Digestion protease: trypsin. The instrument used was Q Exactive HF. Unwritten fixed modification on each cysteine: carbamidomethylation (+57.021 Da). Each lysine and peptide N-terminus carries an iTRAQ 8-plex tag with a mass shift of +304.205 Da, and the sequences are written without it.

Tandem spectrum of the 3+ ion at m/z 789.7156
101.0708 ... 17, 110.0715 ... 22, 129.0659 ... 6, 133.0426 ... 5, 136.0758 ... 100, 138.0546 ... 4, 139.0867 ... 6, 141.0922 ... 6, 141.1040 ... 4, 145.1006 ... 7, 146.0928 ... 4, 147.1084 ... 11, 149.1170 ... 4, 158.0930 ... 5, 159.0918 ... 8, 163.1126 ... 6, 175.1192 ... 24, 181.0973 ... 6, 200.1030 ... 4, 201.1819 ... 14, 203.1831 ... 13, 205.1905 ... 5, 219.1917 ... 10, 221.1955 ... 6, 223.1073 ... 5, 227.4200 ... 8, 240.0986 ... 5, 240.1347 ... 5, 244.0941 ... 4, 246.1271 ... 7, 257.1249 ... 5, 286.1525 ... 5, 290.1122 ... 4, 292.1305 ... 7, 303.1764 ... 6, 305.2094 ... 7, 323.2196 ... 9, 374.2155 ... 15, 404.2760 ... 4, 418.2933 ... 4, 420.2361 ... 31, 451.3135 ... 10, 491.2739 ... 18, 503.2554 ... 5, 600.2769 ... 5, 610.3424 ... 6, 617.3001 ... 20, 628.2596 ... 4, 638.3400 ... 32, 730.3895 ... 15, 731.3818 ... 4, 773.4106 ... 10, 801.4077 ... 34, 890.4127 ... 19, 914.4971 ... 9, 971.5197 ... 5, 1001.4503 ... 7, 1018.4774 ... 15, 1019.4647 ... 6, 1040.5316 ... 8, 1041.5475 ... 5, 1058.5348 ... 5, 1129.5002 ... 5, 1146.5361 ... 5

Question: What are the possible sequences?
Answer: N[Deamidated]AFYIGSYQQCINEAQR - almost certain

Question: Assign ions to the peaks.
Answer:
136.08	immonium Y
801.41	b4
638.34	b3
420.24	b1
175.12	y1
617.30	y5
890.41	y7
491.27	b2
101.07	immonium Q
1018.48	y8
730.39	y6
374.22	y3
773.41	a4
914.50	b5
1040.53	b7-H2O
292.13	internal-YQ
1001.45	y8-NH3
303.18	y2
610.34	a3
286.15	y2-NH3
503.26	y4
1058.53	b7
971.52	b6
600.28	y5-NH3
1129.50	y9-NH3
1146.54	y9
133.04	immonium C(cam)
257.12	internal-QQ
158.09	y1-NH3
244.09	internal-NE
200.10	internal-AQ

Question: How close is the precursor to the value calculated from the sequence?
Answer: The m/z calculates to 789.7162, so the error is -0.8 ppm.

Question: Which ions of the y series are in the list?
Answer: y1, y2, y3, y4, y5, y6, y7, y8 and y9.

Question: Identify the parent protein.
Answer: Coatomer subunit epsilon (A0A8C2NSA0), residues 24 to 40; number of other genes with the same peptide: 3.